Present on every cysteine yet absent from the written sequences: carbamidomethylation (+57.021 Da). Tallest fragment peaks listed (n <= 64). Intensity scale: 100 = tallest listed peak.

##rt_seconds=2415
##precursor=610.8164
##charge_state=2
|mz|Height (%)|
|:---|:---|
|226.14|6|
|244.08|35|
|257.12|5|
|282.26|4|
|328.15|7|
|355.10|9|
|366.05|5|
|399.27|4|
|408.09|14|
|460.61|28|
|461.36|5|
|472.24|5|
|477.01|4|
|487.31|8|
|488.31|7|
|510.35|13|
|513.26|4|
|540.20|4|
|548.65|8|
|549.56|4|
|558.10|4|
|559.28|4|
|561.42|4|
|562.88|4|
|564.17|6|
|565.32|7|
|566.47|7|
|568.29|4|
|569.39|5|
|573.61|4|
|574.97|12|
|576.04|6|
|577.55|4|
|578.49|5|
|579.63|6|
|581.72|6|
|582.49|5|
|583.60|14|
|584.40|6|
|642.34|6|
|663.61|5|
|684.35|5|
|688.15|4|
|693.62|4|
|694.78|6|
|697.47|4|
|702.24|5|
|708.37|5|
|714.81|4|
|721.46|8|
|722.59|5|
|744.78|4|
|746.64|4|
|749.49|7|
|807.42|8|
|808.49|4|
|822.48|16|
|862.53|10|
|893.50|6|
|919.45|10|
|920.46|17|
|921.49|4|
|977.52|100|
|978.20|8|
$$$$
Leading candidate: (fo)-VEAANVHIDPK
Estimated confidence: favoured
Next best: none found
Precursor neutral mass: 1219.618 Da
Peaks accounted for: 244.08 y2; 472.24 y4; 708.37 y6; 355.10 y6^2+; 822.48 y7; 893.50 y8; 257.12 b2; 328.15 b3; 399.27 b4; 513.26 b5; 749.49 b7; 862.53 b8; 977.52 b9; 721.46 a7

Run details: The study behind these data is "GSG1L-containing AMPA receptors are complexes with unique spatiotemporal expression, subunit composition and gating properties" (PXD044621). Sample: Rattus norvegicus. The study characterises AMPA receptor complexes containing the auxiliary subunit GSG1L in rat brain. GSG1L-containing complexes were affinity purified from solubilized brain membranes of wild-type rats with three anti-GSG1L antibodies, with GSG1L knockout brain as negative control, and co-purified proteins were quantified by LC-MS/MS. Conditions of this sample: material: brain membranes; extract: affinity purified protein complexes, in-gel tryptic digest. Proteins were cut into peptides with trypsin. Spectra were acquired on LTQ Orbitrap Elite. The fragment scans are low resolution (about ±0.5 m/z).